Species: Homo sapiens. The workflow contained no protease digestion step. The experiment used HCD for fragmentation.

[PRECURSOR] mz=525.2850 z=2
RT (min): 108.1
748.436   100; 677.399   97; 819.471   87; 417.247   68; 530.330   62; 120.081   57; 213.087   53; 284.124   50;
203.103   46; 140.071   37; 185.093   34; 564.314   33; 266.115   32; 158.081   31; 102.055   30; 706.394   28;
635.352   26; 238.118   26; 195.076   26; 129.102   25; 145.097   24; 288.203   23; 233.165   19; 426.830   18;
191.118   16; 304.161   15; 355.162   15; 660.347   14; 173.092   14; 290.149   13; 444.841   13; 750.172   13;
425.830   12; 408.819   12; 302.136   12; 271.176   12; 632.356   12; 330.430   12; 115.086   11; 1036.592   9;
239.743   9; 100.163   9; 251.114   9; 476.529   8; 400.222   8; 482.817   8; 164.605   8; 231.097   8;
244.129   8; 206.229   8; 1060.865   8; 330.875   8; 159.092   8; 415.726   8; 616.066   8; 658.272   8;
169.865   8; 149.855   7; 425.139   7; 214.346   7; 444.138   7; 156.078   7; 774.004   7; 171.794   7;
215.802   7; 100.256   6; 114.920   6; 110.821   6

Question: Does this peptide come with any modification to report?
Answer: None to report.

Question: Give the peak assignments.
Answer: [(288.203, "y2"), (417.247, "y3"), (530.330, "y4"), (677.399, "y5"), (748.436, "y6"), (819.471, "y7"), (231.097, "b2"), (302.136, "b3"), (271.176, "y2-NH3"), (400.222, "y3-NH3"), (213.087, "b2-H2O"), (284.124, "b3-H2O"), (355.162, "b4-H2O"), (102.055, "a1"), (203.103, "a2"), (145.097, "internal TA-CO"), (173.092, "internal TA"), (244.129, "internal TAA"), (290.149, "internal AAF"), (120.081, "imm F")]

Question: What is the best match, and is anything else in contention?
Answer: {"ETAAFIERL": 0.99}

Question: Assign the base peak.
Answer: m/z 748.436 is assigned as y6, that is, the last 6 residues (AFIERL), charge 1+.